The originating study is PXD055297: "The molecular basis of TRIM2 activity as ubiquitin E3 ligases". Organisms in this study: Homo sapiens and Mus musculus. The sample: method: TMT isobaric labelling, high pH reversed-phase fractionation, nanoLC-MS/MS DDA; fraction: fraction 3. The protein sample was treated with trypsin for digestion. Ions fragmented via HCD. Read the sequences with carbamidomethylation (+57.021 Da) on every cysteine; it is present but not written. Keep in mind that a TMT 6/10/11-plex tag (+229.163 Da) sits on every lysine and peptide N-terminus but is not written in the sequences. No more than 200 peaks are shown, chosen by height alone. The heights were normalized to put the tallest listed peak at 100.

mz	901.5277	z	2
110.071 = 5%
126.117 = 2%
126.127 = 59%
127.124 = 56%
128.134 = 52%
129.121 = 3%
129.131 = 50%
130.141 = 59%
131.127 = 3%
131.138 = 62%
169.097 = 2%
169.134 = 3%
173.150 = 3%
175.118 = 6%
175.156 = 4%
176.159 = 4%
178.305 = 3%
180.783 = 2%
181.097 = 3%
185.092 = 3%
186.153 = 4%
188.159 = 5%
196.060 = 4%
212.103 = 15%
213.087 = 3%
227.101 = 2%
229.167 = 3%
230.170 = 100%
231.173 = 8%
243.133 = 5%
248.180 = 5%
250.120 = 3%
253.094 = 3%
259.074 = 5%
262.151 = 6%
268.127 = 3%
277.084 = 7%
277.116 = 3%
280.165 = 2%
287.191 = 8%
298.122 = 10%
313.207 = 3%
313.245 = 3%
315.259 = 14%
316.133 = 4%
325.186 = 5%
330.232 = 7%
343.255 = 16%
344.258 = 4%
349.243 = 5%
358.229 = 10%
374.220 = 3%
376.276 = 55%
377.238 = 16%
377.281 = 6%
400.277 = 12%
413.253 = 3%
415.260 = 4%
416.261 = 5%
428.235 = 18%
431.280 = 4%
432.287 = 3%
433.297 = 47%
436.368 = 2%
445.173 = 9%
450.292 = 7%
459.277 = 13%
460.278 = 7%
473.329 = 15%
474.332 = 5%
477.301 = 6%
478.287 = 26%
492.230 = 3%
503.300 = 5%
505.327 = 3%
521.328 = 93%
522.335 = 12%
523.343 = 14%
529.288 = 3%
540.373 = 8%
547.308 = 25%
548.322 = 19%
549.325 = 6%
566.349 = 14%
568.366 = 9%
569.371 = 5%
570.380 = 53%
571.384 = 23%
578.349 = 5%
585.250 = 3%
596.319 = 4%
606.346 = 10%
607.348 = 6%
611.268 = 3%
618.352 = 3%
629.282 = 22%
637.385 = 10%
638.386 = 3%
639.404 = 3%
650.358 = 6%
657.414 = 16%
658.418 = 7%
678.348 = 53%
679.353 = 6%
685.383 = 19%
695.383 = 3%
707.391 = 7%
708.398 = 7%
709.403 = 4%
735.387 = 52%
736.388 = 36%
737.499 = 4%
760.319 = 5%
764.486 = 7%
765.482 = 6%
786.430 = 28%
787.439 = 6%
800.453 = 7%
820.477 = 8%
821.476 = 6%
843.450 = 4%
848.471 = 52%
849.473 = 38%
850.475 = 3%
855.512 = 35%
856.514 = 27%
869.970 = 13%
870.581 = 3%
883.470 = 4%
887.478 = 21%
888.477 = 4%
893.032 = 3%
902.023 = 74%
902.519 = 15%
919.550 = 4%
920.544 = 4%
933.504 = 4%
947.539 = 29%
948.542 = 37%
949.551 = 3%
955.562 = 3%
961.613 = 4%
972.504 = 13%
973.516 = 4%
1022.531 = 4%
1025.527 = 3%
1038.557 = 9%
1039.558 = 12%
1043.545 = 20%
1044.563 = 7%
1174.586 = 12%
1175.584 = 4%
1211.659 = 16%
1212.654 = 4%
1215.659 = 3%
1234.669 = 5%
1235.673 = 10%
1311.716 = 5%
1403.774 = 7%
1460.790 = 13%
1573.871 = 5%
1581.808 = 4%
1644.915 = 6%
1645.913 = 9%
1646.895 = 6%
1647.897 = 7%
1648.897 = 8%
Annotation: 126.12 (reporter ion); 126.13 (reporter ion); 127.12 (reporter ion); 128.13 (reporter ion); 129.13 (reporter ion); 130.14 (reporter ion); 131.14 (reporter ion); 230.17 (cleaved tag); 231.17 (cleaved tag M+1); 287.19 (b1); 330.23 (a2); 358.23 (b2); 376.28 (y1); 377.28 (y1 M+1); 431.28 (a3); 459.28 (b3); 460.28 (b3 M+1); 473.33 (y2); 474.33 (y2 M+1); 570.38 (y3); 571.38 (y3 M+1); 578.35 (a4); 606.35 (b4); 607.35 (b4 M+1); 639.40 (y4-H2O); 657.41 (y4); 658.42 (y4 M+1); 707.39 (a5); 735.39 (b5); 736.39 (b5 M+1); 820.48 (a6); 821.48 (a6 M+1); 848.47 (b6); 849.47 (b6 M+1); 850.48 (b6 M+2); 855.51 (y6); 856.51 (y6 M+1); 919.55 (a7); 947.54 (b7); 1311.72 (b11-H2O)
Assignment: GATFELVPTSPPK (confidence 0.99)
Modifications: only the fixed ones
Elemental formula: C78[13C]8H138N16[15N]2O23
Matched intensity: 46%
Bonds covered: 11 of 12
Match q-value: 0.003
Protein match: Neogenin (Neo1, P97798)
Location: 978-990
Specificity: one end was not made by the enzyme